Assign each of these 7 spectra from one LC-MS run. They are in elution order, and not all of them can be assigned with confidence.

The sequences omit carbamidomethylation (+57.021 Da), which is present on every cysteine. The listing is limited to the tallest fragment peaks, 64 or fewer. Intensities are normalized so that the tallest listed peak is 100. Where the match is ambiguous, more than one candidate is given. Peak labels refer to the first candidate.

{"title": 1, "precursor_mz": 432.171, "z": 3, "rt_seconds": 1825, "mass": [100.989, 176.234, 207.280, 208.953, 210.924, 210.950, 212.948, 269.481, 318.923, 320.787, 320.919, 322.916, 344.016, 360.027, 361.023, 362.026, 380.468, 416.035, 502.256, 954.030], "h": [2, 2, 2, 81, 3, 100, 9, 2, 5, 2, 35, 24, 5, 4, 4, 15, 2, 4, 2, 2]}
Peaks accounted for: nothing assigned
What it could be: unidentified

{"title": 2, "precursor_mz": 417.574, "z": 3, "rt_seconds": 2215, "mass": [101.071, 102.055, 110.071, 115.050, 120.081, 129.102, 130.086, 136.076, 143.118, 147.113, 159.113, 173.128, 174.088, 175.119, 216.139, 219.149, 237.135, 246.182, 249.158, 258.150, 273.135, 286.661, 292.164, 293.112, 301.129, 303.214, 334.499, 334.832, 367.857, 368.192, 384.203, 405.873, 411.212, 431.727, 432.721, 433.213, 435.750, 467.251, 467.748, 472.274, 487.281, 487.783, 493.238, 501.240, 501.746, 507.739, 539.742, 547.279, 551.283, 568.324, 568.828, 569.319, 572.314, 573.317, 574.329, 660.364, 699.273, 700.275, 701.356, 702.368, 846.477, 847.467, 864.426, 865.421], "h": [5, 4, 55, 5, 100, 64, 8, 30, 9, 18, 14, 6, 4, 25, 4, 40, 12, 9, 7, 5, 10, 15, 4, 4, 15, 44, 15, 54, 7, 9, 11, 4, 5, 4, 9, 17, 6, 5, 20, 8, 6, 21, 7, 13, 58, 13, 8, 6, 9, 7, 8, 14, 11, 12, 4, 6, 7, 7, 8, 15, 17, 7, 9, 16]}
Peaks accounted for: {"y1": 175.119, "y4": 547.279, "y5": 660.364, "y7": 846.477, "y8++": 487.783, "y9++": 569.319, "b5-NH3": 574.329, "a2": 249.158, "E immonium": 102.055, "Y immonium": 136.076}
What it could be:
  IYKSVIDKER | 85%
  something else | 15%

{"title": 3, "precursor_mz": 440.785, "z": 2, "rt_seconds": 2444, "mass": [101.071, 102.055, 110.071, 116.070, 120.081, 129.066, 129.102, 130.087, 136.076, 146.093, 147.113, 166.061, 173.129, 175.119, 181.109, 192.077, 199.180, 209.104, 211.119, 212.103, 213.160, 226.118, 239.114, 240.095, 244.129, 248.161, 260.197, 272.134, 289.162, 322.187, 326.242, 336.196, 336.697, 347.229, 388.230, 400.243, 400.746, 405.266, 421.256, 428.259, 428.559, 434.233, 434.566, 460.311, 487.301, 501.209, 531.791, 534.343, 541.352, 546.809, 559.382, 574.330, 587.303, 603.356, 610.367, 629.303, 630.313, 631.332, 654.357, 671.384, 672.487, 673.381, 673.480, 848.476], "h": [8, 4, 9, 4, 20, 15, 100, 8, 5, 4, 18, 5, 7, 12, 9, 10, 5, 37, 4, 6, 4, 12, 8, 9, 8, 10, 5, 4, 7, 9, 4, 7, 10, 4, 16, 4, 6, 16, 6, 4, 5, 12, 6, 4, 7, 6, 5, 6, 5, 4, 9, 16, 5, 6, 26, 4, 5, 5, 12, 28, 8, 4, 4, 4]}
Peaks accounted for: nothing assigned
What it could be: no peptide assigned

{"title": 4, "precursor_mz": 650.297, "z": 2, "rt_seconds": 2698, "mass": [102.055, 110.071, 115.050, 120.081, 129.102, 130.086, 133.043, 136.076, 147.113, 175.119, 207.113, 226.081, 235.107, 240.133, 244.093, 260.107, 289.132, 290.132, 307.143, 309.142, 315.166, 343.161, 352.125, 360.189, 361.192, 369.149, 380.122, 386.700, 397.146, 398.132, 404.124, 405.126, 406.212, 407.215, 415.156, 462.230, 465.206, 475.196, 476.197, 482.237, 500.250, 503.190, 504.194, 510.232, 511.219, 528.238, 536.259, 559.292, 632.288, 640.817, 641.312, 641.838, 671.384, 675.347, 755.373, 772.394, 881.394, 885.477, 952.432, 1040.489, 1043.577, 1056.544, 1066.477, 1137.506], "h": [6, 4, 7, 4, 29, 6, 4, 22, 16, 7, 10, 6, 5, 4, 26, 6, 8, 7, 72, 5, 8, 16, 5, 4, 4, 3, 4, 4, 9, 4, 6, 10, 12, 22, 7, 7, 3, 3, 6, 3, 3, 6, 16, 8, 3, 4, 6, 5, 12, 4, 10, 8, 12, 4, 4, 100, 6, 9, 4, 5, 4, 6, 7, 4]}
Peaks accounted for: nothing assigned
What it could be: no peptide assigned

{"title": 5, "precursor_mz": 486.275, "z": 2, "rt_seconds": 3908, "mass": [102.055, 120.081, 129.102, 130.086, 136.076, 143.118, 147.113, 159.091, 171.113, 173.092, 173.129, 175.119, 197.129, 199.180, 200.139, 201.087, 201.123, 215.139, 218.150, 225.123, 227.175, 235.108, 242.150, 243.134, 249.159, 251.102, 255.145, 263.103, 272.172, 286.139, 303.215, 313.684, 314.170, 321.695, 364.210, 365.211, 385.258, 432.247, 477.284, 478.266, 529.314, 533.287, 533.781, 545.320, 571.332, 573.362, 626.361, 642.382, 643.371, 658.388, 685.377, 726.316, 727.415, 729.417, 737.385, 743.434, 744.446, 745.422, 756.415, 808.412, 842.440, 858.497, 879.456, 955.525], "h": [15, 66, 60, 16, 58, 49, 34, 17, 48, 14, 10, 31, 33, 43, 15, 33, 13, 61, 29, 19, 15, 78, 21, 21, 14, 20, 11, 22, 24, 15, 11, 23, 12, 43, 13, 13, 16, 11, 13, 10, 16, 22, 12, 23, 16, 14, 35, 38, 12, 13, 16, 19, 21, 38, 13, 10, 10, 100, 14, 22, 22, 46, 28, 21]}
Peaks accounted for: {"y1": 147.113, "y4": 432.247, "y6": 642.382, "y6++": 321.695, "y7": 729.417, "y7++": 365.211, "b2": 243.134, "y1-H2O": 129.102, "y1-NH3": 130.086, "b2-H2O": 225.123, "a1": 102.055, "a2": 215.139, "internal LDG": 286.139}
What it could be:
  ELSPLDGIK | 80%
  EISPLDGLK | 10%
  something else | 10%
Probable second peptide in the scan: DFLQLDTPPEKR [z=3] - y1 175.119, b2 263.103, y2 303.215, y5 626.361, y6 727.415, y7 842.440, y8 955.525

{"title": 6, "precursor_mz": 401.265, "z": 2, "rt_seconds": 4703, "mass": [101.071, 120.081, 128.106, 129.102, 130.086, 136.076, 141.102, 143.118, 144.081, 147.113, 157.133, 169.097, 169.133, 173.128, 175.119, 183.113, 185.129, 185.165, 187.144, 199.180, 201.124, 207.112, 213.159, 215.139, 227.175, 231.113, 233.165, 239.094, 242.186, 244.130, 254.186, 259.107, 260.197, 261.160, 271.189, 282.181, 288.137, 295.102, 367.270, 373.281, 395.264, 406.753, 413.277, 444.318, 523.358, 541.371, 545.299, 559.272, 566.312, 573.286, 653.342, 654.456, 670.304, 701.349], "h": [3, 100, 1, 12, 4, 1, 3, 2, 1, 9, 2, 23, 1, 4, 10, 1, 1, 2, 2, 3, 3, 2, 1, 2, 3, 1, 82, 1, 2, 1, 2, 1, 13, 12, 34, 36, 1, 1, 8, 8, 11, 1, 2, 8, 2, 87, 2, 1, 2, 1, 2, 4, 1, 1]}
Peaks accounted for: {"y1": 147.113, "y2": 260.197, "y3": 373.281, "y4": 444.318, "y5": 541.371, "y5++": 271.189, "y6": 654.456, "b2": 261.160, "y1-H2O": 129.102, "y1-NH3": 130.086, "y2-H2O": 242.186, "a2": 233.165, "internal PA-CO": 141.102, "internal AI-CO": 157.133, "internal PA": 169.097, "internal AI": 185.129, "internal IL-CO": 199.180, "internal IL": 227.175, "internal LPA": 282.181, "internal LPAI": 395.264, "F immonium": 120.081}
What it could be:
  FLPAILK | 95%

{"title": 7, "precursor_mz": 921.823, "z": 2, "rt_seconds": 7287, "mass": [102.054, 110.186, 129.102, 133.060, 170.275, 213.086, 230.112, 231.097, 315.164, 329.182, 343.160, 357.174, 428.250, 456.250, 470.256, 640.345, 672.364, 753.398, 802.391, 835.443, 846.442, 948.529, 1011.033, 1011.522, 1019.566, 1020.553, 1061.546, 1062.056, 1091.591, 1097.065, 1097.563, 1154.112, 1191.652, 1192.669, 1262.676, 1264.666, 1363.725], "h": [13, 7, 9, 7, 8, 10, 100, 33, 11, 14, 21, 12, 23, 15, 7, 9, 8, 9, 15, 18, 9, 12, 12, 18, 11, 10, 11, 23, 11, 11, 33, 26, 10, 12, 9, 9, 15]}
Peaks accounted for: nothing assigned
What it could be: no confident match
Several fragments fit a peptide of similar m/z: IGEGVIATSELADAATATAAIAADKFQR [z=3] - b4 357.174, y7 835.443, y8 948.529, y9 1019.566, y11 1191.652, y13 1363.725

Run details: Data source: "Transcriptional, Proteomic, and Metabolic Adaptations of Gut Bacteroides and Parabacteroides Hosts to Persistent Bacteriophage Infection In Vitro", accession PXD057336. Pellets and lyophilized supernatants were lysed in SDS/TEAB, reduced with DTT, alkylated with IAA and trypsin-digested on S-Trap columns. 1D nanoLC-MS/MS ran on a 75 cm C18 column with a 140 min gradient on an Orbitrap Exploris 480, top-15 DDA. Digestion enzyme: trypsin. Recorded with HCD fragmentation (instrument: Orbitrap Exploris 480).